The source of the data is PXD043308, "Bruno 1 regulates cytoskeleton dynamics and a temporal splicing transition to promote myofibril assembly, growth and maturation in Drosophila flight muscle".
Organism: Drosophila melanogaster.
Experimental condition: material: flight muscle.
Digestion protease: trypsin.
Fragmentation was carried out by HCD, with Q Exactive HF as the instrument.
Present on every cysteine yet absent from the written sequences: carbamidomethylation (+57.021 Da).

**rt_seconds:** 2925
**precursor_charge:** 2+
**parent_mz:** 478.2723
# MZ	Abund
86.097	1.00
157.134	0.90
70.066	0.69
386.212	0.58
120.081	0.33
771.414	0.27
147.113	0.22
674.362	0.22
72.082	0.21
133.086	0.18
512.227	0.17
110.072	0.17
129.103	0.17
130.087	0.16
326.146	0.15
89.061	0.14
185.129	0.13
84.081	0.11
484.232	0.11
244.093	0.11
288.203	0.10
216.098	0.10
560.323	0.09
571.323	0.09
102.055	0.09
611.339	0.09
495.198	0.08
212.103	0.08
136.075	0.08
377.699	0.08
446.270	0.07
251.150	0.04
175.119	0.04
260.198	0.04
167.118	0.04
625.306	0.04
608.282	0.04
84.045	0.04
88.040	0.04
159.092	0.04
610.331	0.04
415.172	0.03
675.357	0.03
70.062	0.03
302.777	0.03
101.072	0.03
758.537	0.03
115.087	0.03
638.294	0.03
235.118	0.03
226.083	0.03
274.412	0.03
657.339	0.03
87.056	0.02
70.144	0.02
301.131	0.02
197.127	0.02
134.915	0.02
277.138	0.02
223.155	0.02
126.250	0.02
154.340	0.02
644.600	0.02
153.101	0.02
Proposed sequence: ALPNNWLK
Reliability: 99%
Chemical formula: C45H70N12O11 | Monoisotopic mass: 954.5287 Da | Explained intensity: 66% | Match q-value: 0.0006 | Protein match: alpha-glucosidase (CD98hc, A0A0B4KGE4) | Taxon: Drosophila melanogaster | Precursor neutral mass: 954.530 Da
Fragment ions: [(70.066, "immonium P"), (84.081, "immonium K-NH3"), (86.097, "immonium L/I"), (87.056, "immonium N"), (129.103, "y1-H2O"), (130.087, "y1-NH3"), (147.113, "y1"), (157.134, "a2"), (159.092, "immonium W"), (167.118, "b2-H2O"), (185.129, "b2"), (212.103, "PN internal"), (260.198, "y2"), (301.131, "NW internal"), (326.146, "PNN internal"), (377.699, "y6-NH3++"), (386.212, "y6++"), (415.172, "NNW internal"), (512.227, "PNNW internal"), (560.323, "y4"), (625.306, "PNNWL internal"), (657.339, "y5-NH3"), (674.362, "y5"), (771.414, "y6")]